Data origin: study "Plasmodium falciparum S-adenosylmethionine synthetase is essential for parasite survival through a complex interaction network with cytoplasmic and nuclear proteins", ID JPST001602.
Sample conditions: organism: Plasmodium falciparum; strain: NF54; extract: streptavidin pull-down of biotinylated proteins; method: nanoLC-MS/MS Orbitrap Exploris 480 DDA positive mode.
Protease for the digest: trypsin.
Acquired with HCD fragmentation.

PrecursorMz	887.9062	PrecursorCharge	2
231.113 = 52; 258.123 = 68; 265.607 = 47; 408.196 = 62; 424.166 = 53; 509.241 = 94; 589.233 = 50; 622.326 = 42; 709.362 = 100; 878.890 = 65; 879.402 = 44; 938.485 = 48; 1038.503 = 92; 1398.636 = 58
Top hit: QFTNDMTDISITC[Carbamidomethyl]TK
How sure: 0.90
Mods: carbamidomethylation on C13
Molecular formula: C73H119N19O28S2
Monoisotopic mass: 1773.7913 Da
Mass error: +3.7 ppm
Matched intensity: 77%
Bond coverage: 6 of 14
Measured neutral mass: 1773.798 Da
Residues whose order the peaks leave open: Q1-T3, N4-M6, T7-I9, C13-K15
Annotated peaks:
- b2-H2O, 258.123
- y3, 408.196
- y4, 509.241
- b5-NH3, 589.233
- y5, 622.326
- y6, 709.362
- precursor-H2O++, 878.890
- precursor-NH3++, 879.402
- y9, 1038.503
- y12, 1398.636